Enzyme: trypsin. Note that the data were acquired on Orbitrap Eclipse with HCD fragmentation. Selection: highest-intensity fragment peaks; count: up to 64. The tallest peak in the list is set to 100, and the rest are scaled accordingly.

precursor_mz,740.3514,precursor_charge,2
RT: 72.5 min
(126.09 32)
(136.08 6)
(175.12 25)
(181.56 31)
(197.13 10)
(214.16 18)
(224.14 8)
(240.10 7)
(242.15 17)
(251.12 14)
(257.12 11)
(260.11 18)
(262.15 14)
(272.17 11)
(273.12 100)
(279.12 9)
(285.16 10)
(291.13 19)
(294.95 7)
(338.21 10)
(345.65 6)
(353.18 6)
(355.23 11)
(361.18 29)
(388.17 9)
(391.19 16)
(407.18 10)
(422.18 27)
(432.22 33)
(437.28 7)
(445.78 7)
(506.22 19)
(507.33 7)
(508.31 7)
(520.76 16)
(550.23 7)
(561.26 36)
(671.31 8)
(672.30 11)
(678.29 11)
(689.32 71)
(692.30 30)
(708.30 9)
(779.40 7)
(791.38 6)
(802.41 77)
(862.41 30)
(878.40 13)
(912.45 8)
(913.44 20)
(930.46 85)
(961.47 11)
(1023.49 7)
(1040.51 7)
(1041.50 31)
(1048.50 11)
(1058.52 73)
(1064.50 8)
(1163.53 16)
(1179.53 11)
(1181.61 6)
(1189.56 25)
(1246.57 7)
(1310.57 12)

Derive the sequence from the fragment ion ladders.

Precursor: m/z 740.3514; charge: 2+; neutral mass: 1478.688 Da.

y-ion ladder, read starting at the C-terminus, from H2O plus a proton (19.018):
y1 175.12: +156.10 = R
y? 361.18: +186.06 = perhaps W, or A + D, or E + G (order unknown)
y? 432.22: +71.04 = A
y? 561.26: +129.04 = E
y? 689.32: +128.06 = Q
y? 802.41: +113.09 = L/I
y? 930.46: +128.05 = Q
y? 1058.52: +128.06 = Q
y? 1189.56: +131.04 = M
From the final y ion to the whole peptide (MH+): 290.14 = a gap, not read here

We read the b series from the N-terminus, starting from a proton (1.007):
b? 291.13: +290.12 = a gap, not read here
b? 422.18: +131.05 = M
b? 550.23: +128.05 = Q
b? 678.29: +128.06 = Q
b? 791.38: +113.09 = L/I

That gives [gap 290.12]MQQLQEA[gap 186.06]R; these steps do not settle the rest. I and L are not distinguished.

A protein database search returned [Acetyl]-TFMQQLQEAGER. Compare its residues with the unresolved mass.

Gap 290.12 -> [Acetyl]-TF (290.127)
Gap 186.06 -> GE (186.064)
Whole peptide: calculated 1478.682 Da, measured 1478.688.

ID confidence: secure, 99%
What each peak is:
y1	175.12
internal-QL-CO	214.16
internal-QL	242.15
internal-FM-CO	251.12
internal-QQ	257.12
internal-MQ	260.11
b2-H2O	273.12
internal-FM	279.12
b2	291.13
y3	361.18
internal-MQQ	388.17
internal-FMQ	407.18
b3	422.18
y4	432.22
y9-H2O(2+)	520.76
b4	550.23
y5	561.26
y6-H2O	671.31
y6-NH3	672.30
b5	678.29
y6	689.32
b6	791.38
y7	802.41
y8-H2O	912.45
y8-NH3	913.44
y8	930.46
y9-H2O	1040.51
y9-NH3	1041.50
y9	1058.52
y10	1189.56